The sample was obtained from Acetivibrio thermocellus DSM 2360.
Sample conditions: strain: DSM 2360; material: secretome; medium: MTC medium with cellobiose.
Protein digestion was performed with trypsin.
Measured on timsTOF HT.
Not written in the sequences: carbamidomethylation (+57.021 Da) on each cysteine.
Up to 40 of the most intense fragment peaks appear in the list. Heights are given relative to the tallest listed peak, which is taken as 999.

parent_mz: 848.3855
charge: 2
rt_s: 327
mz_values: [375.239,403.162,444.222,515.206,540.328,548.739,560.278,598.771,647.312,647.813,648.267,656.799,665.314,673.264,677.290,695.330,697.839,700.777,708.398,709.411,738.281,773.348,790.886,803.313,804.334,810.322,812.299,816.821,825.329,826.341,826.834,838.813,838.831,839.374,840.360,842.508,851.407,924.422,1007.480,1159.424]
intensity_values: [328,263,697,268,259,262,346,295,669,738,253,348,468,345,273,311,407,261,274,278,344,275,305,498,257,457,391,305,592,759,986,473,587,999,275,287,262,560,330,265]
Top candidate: DWTPDSGTLAAHPN[+0.9840]GR (very weak, 35%); else other (moderate, 65%)
Fragment ions: {"403.162": "b3+", "444.222": "y4+", "647.312": "y13++", "647.813": "y13++ isotope", "697.839": "y14++", "790.886": "y15++", "839.374": "parent-H2O++"}